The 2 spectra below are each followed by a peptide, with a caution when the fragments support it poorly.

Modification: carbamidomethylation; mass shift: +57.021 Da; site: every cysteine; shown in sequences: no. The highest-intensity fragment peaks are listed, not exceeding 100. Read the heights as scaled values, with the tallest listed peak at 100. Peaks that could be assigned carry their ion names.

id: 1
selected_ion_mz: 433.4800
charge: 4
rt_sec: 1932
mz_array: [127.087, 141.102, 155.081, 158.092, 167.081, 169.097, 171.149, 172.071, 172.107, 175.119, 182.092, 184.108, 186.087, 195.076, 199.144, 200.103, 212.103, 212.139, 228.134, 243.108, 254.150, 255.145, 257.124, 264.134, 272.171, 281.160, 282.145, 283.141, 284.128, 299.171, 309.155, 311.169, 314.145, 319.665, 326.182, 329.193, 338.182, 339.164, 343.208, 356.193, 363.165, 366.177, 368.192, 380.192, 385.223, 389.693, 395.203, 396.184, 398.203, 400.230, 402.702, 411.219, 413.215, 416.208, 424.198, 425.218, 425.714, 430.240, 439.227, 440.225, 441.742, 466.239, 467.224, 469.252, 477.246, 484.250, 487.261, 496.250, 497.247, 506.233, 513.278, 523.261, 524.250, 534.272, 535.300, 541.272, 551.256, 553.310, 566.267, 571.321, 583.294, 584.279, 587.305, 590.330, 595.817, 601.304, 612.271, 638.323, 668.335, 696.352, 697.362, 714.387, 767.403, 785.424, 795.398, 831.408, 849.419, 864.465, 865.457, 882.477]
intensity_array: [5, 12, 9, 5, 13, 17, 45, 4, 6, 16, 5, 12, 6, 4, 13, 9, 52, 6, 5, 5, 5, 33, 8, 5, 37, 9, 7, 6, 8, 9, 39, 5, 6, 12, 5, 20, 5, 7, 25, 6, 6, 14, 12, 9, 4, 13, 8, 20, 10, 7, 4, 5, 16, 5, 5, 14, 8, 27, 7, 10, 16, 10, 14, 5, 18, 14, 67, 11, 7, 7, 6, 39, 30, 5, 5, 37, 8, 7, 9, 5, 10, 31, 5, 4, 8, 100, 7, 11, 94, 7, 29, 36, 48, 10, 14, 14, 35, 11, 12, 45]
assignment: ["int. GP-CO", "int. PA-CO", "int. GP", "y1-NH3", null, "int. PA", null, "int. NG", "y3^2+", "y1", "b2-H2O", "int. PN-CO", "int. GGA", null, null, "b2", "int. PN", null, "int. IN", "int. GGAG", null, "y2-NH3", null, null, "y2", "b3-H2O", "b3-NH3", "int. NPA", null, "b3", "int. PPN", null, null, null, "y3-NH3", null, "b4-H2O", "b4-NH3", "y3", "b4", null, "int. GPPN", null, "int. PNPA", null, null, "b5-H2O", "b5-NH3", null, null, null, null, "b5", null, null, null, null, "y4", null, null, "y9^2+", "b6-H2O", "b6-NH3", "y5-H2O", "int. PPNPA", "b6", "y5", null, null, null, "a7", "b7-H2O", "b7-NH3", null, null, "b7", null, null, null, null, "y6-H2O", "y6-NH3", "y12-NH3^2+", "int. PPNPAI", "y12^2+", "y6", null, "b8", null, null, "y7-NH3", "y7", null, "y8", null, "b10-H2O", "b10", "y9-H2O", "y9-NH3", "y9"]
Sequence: QAVGGAGPPNPAINGSAPR (very high)
PTMs: none
Theoretical neutral mass: 1729.8860 Da
Species: Homo sapiens
Measured neutral mass: 1729.891 Da
Order not fixed by the main ion series: Q1-A2, P9-N10

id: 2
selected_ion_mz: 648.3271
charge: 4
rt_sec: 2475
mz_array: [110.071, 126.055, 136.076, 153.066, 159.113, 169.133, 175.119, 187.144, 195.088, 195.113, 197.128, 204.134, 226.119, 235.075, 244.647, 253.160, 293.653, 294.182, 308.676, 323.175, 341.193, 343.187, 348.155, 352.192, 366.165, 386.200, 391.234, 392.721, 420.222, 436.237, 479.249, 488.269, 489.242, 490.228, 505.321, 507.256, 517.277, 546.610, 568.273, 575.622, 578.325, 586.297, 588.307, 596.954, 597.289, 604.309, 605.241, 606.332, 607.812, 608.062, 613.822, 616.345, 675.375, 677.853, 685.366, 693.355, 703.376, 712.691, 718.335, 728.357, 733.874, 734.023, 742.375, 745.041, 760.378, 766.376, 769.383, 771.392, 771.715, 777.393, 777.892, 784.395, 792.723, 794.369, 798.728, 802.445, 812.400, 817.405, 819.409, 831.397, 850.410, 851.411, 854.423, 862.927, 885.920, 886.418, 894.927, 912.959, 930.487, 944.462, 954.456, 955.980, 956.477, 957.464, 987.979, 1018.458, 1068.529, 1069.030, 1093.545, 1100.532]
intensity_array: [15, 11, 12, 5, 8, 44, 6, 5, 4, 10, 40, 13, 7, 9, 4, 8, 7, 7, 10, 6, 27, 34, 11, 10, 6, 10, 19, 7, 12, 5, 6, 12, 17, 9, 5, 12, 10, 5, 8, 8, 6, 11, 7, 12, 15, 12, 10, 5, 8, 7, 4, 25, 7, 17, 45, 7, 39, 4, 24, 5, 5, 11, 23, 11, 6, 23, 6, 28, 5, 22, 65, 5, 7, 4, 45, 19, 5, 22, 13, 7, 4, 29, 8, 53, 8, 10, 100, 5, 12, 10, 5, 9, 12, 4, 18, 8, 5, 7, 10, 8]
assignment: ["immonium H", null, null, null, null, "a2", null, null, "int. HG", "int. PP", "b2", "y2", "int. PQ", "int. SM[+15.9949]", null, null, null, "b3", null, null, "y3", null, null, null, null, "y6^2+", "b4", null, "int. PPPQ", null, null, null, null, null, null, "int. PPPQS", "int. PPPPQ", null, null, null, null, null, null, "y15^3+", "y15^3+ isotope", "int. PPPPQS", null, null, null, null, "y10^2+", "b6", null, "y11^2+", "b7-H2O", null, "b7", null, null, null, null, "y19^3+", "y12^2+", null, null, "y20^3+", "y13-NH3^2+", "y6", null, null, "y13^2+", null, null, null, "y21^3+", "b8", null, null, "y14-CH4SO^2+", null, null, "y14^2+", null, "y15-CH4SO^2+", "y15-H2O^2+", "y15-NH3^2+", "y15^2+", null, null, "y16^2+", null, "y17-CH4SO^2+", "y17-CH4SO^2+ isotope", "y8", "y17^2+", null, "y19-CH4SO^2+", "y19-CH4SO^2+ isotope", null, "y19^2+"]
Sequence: VPPPPQSVSM[+15.9949]AEQLRGEPWFHGK (moderate); or PVPPPQSVSM[+15.9949]AEQLRGEPWFHGK (very low)
The order of two neighbouring residues is in doubt.
Measured neutral mass: 2589.279 Da

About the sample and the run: The sample was prepared from Homo sapiens. Proteolysis: trypsin. The spectra were recorded with HCD fragmentation.